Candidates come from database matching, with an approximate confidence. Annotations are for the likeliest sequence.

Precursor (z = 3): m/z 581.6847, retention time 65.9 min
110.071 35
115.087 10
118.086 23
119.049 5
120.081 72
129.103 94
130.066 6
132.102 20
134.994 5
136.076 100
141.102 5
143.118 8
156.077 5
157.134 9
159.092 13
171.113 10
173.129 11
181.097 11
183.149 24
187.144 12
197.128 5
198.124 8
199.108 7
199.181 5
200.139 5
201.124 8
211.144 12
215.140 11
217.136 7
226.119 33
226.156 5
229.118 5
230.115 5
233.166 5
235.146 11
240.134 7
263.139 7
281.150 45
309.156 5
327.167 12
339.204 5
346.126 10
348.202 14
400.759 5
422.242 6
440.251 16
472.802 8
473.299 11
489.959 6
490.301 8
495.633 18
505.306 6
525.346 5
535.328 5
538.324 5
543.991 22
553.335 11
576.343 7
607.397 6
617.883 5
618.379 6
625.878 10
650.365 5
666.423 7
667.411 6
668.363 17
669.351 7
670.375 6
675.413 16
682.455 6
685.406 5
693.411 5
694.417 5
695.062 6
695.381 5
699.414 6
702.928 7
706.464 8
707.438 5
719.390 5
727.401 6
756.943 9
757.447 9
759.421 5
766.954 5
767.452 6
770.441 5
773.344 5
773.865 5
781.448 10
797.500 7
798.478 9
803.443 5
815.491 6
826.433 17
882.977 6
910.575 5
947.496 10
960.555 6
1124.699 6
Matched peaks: 118.086 y1 | 281.150 y2 | 702.928 y12 2+ | 766.954 y13 2+ | 815.491 y14 2+ | 543.991 y14 3+ | 211.144 b2 | 339.204 b3 | 440.251 b4 | 553.335 b5 | 666.423 b6 | 781.448 b7 | 263.139 y2-H2O | 694.417 y12-NH3 2+ | 422.242 b4-H2O | 535.328 b5-H2O | 183.149 a2 | 309.156 int(PQT-H2O) | 327.167 int(PQT) | 490.301 int(KVVY) | 668.363 int(PQTLLD) | 136.076 immonium Y | 767.452 y13 2+ iso1
Candidates, best first: {"LPQTLLDQKVKVVYV": "99%"}
Mods: none; Formula: C82H139N19O22; Calculated monoisotopic mass: 1742.0342 Da; Bonds covered: 9 of 14; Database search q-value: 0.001; Measured neutral mass: 1742.032 Da

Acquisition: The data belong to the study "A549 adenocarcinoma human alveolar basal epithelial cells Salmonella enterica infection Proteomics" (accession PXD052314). Species listed for the study: Escherichia coli and Homo sapiens. Conditions of this sample: strain: A549; material: cells. No enzymatic digestion preceded the measurement of these peptides. Mass spectrometer Orbitrap Exploris 480, fragmentation HCD.